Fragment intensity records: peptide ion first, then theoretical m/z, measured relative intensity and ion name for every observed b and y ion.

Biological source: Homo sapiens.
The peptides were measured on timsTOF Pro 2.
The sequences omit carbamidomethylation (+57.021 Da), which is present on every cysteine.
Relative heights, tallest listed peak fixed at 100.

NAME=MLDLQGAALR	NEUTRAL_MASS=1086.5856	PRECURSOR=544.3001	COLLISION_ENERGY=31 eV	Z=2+
mass/charge	relative abundance (%)	label
245.132	20	b_2
288.203	55	y_2
359.240	9	y_3
360.159	80	b_3
430.277	27	y_4
473.243	39	b_4
487.299	100	y_5
615.357	60	y_6
728.441	30	y_7
843.468	83	y_8
956.552	20	y_9

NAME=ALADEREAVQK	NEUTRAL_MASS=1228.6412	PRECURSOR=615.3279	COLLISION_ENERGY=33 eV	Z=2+
mass/charge	relative abundance (%)	label
275.171	26	y_2
374.240	44	y_3
445.277	70	y_4
574.320	43	y_5
656.336	24	b_6
730.421	26	y_6
785.379	27	b_7
856.416	76	b_8
955.484	100	b_9
974.490	35	y_8
1045.527	26	y_9
1083.543	79	b_10
1158.611	13	y_10

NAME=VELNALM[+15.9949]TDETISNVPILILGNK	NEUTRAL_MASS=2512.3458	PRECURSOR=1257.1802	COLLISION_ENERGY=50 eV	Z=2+
mass/charge	relative abundance (%)	label
318.177	42	y_3
431.261	100	y_4
527.282	25	b_5
544.345	37	y_5
787.402	11	b_7
867.566	11	y_8
888.450	37	b_8
1167.710	13	y_11
1381.841	46	y_13
1646.794	51	b_15

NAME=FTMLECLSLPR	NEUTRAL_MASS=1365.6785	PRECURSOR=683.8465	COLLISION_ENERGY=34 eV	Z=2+
mass/charge	relative abundance (%)	label
472.288	55	y_4
493.248	100	b_4
585.372	31	y_5
745.403	37	y_6
874.445	9	y_7
987.529	24	y_8
1118.570	31	y_9

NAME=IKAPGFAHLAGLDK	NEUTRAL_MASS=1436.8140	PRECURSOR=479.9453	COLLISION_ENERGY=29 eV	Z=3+
mass/charge	relative abundance (%)	label
313.223	36	b_3
375.224	39	y_3
377.216	87	y_7++
432.245	16	y_4
468.277	65	b_9++
503.282	100	y_5
514.780	28	y_10++
563.306	63	y_11++
598.825	63	y_12++
616.366	65	y_6
662.872	52	y_13++
753.425	64	y_7
824.462	80	y_8
971.531	33	y_9
1028.552	15	y_10
1125.605	33	y_11

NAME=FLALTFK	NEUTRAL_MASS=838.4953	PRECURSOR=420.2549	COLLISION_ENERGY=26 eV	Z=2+
mass/charge	relative abundance (%)	label
261.160	33	b_2
294.181	62	y_2
395.229	57	y_3
508.313	20	y_4
546.329	43	b_5
579.350	100	y_5
692.434	12	y_6

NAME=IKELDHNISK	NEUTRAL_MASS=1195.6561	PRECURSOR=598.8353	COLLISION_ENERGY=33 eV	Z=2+
mass/charge	relative abundance (%)	label
234.145	77	y_2
242.186	17	b_2
347.229	33	y_3
371.229	33	b_3
461.272	51	y_4
598.331	100	y_5
599.340	71	b_5
713.358	64	y_6
826.442	32	y_7
850.442	22	b_7
955.484	45	y_8
963.526	22	b_8
1050.558	71	b_9
1083.579	47	y_9

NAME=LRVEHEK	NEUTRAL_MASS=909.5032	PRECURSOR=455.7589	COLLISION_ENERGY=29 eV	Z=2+
mass/charge	relative abundance (%)	label
276.155	23	y_2
369.261	19	b_3
413.214	41	y_3
498.303	83	b_4
542.257	49	y_4
635.362	57	b_5
641.325	100	y_5
764.405	10	b_6
797.426	54	y_6